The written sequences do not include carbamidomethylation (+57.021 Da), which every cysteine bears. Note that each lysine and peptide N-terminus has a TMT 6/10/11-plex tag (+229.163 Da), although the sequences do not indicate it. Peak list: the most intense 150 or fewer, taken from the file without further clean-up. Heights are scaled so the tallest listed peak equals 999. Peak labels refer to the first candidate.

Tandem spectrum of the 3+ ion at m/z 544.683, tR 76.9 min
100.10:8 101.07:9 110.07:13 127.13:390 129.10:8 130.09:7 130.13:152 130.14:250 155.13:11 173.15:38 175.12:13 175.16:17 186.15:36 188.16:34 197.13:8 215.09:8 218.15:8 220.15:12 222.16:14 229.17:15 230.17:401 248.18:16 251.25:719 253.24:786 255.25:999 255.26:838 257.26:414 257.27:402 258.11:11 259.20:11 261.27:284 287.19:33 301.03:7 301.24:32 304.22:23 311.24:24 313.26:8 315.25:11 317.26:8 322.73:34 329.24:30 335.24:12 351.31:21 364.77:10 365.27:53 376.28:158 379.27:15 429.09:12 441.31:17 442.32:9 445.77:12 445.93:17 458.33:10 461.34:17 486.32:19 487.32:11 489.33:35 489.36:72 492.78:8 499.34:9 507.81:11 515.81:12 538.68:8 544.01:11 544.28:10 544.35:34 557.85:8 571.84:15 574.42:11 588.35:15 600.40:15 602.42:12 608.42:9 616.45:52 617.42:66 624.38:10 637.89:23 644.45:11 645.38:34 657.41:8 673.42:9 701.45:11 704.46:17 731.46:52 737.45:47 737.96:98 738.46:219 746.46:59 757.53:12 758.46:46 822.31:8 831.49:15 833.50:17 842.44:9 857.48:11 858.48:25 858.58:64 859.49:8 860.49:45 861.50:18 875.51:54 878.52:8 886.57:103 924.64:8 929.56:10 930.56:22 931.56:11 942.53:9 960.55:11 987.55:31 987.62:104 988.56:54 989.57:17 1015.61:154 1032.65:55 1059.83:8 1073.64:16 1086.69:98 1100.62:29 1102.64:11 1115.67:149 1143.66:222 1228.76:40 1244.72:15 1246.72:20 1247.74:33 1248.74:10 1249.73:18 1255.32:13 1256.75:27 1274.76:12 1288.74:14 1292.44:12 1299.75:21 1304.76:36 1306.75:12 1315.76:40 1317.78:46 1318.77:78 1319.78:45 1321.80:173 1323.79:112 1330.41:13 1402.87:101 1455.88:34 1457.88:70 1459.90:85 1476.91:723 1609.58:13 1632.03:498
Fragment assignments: 101.07 [imm(Q)], 127.13 [tag reporter], 130.13 [tag reporter], 130.14 [tag reporter], 230.17 [whole tag], 259.20 [a1], 287.19 [b1], 322.73 [b2++], 376.28 [y1], 379.27 [b3++], 489.36 [y2], 538.68 [parent-H2O+++], 600.40 [y3-NH3], 616.45 [a2], 617.42 [y3], 644.45 [b2], 673.42 [y7++], 746.46 [y4], 757.53 [b3], 857.48 [y5-H2O], 858.48 [y5-NH3], 858.58 [a4], 859.49 [y5-NH3 13C], 875.51 [y5], 886.57 [b4], 987.62 [a5], 1015.61 [b5], 1143.66 [b6], 1228.76 [a7], 1256.75 [b7], 1632.03 [parent]
Call: GKLEEQLK
Certainty: 90%
PTMs: only the fixed ones; Elemental formula: C65[13C]12H133N14[15N]3O20; Monoisotopic mass: 1631.0226 Da; Share of listed intensity explained: 27%; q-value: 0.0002; From protein: GrpE protein homolog (A0A3Q2D0Z2); Residues: 62-69; Taxon: Cyprinodon variegatus; Observed mass: 1631.027 Da; Residues the ladder does not order: none

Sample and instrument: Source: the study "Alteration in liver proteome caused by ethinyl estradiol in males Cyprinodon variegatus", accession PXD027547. The analysed material came from Cyprinodon variegatus. Sample conditions: run type: fraction series; material: liver; sex: male; TMT mix: 5 ethinyl estradiol 100 ng/L pools and 5 solvent control (DMSO) pools; time: 7 days exposure. Protein digestion was performed with trypsin. Acquisition was done on LTQ Orbitrap Elite.